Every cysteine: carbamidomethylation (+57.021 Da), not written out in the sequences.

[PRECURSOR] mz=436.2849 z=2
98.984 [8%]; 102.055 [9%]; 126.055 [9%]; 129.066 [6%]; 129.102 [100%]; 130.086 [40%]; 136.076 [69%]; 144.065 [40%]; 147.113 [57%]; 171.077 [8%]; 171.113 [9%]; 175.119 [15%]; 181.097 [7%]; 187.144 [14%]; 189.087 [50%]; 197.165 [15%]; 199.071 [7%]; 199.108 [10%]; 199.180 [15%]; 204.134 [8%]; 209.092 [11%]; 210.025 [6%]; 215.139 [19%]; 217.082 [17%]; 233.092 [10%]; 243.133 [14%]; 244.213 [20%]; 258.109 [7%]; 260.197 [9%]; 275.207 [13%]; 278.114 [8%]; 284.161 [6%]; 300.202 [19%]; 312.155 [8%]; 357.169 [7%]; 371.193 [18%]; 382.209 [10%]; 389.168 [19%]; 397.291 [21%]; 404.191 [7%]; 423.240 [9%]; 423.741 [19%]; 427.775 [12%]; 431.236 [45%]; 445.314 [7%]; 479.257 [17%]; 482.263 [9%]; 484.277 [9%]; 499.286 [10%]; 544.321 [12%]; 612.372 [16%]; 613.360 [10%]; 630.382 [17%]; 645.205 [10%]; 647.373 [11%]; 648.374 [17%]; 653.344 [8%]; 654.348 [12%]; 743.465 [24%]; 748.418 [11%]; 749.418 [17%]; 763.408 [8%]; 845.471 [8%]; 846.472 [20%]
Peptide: KIQEIIK
Estimated confidence: fair, 70%
Other contenders: KLQEIIK (speculative, 30%)
Peak identities for the first candidate:
| m/z | ion |
|---|---|
| 102.055 | E immonium |
| 129.102 | y1-H2O |
| 130.086 | y1-NH3 |
| 147.113 | y1 |
| 260.197 | y2 |
| 427.775 | p-NH3^2 |
| 482.263 | b4-NH3 |
| 499.286 | b4 |
| 612.372 | b5 |
| 613.360 | y5-NH3 |
| 630.382 | y5 |
| 743.465 | y6 |
Likely co-fragmented peptide: DTIEPTSDGIKK, 3+, precursor 435.23. Ions: b2 217.082, y2 275.207, y4 445.314, y6 647.373, y7 748.418, y8 845.471

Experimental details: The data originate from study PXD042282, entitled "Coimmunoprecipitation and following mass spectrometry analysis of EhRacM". Sample species: Entamoeba histolytica HM-1:IMSS. Sample details: strain: HM-1:IMSS; material: trophozoites; genotype: HA-EhRacM overexpression; treatment: DSP crosslinking; medium: BIS medium; extract: anti-HA co-immunoprecipitation eluate. The digest was prepared with trypsin. Spectrometer: Orbitrap Fusion Lumos.